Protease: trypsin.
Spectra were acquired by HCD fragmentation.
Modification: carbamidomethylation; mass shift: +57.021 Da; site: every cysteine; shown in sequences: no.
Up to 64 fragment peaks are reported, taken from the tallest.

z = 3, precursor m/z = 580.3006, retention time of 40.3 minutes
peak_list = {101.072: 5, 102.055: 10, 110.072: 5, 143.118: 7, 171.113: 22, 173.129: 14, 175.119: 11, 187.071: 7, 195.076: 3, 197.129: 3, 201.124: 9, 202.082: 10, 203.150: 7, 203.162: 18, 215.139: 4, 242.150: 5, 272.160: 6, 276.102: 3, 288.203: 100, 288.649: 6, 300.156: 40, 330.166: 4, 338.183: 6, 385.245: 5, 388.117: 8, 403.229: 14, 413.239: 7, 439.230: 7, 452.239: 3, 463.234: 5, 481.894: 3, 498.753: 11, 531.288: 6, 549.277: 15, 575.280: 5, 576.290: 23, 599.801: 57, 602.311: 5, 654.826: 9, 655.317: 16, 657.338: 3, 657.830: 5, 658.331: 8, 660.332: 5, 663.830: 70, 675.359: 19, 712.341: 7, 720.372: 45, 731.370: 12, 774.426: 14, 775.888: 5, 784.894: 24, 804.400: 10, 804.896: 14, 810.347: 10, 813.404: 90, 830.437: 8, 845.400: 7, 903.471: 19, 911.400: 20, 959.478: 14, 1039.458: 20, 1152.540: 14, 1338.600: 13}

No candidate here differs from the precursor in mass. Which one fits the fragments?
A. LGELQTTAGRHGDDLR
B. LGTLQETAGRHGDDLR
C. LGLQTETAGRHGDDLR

Selected: A, LGELQTTAGRHGDDLR. A count of matched b and y ions gives 16 for A, 13 for B and 11 for C.

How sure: confident, 99%
What each peak is: 101.072 [Q immonium], 102.055 [E immonium], 110.072 [H immonium], 143.118 [a2], 171.113 [b2], 175.119 [y1], 187.071 [int. GE], 242.150 [int. LQ], 272.160 [a3], 288.203 [y2], 300.156 [b3], 385.245 [a4], 403.229 [y3], 413.239 [b4], 463.234 [y8^2+], 498.753 [y9^2+], 549.277 [y10^2+], 575.280 [y5], 599.801 [y11^2+], 602.311 [b12-H2O^2+], 654.826 [y12-H2O^2+], 655.317 [y12-NH3^2+], 663.830 [y12^2+], 712.341 [y6], 720.372 [y13^2+], 775.888 [y14-H2O^2+], 784.894 [y14^2+], 804.400 [y15-H2O^2+], 804.896 [y15-NH3^2+], 813.404 [y15^2+]